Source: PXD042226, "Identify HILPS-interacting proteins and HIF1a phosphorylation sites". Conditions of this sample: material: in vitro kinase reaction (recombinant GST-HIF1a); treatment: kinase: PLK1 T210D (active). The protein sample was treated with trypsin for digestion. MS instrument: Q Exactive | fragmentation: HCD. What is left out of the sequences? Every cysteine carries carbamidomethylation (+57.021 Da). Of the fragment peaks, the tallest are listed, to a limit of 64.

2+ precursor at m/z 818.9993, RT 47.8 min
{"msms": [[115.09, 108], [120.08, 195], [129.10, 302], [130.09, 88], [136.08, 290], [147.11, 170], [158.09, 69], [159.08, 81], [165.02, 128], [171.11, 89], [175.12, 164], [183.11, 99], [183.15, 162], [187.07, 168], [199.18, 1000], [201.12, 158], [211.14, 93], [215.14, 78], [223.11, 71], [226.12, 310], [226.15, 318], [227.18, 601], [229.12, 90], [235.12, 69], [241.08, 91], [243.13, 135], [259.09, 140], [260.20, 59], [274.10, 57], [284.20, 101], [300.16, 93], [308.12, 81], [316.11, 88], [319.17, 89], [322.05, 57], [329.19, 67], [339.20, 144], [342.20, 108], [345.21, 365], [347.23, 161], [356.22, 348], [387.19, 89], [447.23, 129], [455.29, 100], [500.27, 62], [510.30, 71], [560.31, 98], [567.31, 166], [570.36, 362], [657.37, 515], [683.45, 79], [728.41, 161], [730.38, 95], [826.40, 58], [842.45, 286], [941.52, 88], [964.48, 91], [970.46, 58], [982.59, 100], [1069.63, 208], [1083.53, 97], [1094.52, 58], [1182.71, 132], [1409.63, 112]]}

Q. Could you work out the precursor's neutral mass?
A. 1635.984 Da, i.e. (m/z − 1.00728) × 2.

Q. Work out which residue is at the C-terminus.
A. The residue is lysine (K).

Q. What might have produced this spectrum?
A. LLEVLSGEILPKPTK
How sure: 99%

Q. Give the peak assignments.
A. 129.10 -> y_1-H2O, 130.09 -> y_1-NH3, 147.11 -> y_1, 199.18 -> a_2, 227.18 -> b_2, 274.10 -> internal SGE, 300.16 -> internal GEI, 342.20 -> internal LEV, 345.21 -> y_3, 356.22 -> b_3, 387.19 -> internal LSGE, 455.29 -> b_4, 570.36 -> y_5, 683.45 -> y_6, 982.59 -> y_9, 1069.63 -> y_10, 1182.71 -> y_11